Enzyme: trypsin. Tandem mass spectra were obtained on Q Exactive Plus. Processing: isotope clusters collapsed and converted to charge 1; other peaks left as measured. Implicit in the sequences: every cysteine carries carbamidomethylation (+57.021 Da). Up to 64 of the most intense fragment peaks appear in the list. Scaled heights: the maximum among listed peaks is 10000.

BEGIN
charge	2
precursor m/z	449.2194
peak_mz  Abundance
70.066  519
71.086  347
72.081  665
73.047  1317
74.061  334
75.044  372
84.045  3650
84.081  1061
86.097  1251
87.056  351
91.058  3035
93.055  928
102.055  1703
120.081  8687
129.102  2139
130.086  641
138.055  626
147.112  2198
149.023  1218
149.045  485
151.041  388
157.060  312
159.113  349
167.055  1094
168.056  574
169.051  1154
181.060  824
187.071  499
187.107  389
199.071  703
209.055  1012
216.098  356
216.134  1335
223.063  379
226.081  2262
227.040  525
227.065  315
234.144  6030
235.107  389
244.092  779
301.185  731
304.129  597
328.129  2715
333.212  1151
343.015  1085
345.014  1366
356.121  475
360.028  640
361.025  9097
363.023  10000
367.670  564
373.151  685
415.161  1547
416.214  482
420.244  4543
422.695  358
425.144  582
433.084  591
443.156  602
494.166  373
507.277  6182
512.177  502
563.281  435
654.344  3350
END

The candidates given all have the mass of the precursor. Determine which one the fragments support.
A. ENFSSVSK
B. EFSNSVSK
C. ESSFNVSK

The answer is A.

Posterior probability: 0.99
Fragment assignments:
imm V 72.081
imm E-H2O 84.045
imm K-NH3 84.081
imm N 87.056
a1+ 102.055
imm F 120.081
y1-H2O+ 129.102
y1-NH3+ 130.086
y1+ 147.112
int. SV-CO 159.113
int. SV 187.107
a2+ 216.098
y2-H2O+ 216.134
b2-H2O+ 226.081
b2-NH3+ 227.065
y2+ 234.144
int. FS 235.107
b2+ 244.092
y3+ 333.212
b3-H2O+ 373.151
y4+ 420.244
y5+ 507.277
y6+ 654.344